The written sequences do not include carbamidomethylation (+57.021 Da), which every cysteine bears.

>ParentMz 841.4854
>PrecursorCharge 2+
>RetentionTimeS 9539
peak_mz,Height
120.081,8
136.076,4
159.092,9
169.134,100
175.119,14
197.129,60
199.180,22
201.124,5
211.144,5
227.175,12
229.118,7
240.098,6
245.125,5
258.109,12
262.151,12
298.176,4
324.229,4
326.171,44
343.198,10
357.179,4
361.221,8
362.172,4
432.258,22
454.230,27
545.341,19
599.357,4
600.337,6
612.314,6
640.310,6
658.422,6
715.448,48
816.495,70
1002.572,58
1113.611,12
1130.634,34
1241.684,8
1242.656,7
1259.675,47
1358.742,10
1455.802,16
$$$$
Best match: LLPVEQWTGIIAVSR
Confidence in the match: very strong
PTMs: none
Chemical formula: C78H128N20O21
Theoretical neutral mass: 1680.9563 Da
Mass error: -0.0 ppm
Share of listed intensity explained: 93%
Backbone bonds with an ion: 13 of 14
Protein match: Xanthine-guanine phosphoribosyltransferase (gpt, B4EUU7)
Residues: 23-37
Organism: Proteus mirabilis
Precursor neutral mass: 1680.956 Da
Order taken from the database: none
Peak annotations: 175.12 [y1] | 262.15 [y2] | 361.22 [y3] | 432.26 [y4] | 545.34 [y5] | 658.42 [y6] | 715.45 [y7] | 816.50 [y8] | 1002.57 [y9] | 1130.63 [y10] | 1259.68 [y11] | 1358.74 [y12] | 1455.80 [y13] | 227.18 [b2] | 324.23 [b3] | 245.13 [y2-NH3] | 1113.61 [y10-NH3] | 1242.66 [y11-NH3] | 199.18 [a2] | 169.13 [int PV-CO] | 197.13 [int PV] | 201.12 [int VE-CO] | 211.14 [int LP] | 229.12 [int VE] | 240.10 [int EQ-H2O] | 258.11 [int EQ] | 326.17 [int PVE] | 357.18 [int VEQ] | 454.23 [int PVEQ] | 640.31 [int PVEQW] | 159.09 [W immonium]

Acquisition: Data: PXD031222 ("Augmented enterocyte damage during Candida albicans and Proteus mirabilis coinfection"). Species in the dataset: Candida albicans and Proteus mirabilis HI4320. The sample: strain: HI4320; medium: KBM cell culture medium; treatment: none (unconditioned medium); time: 5 h. Digestion enzyme: trypsin. Mass spectrometer used: Q Exactive HF.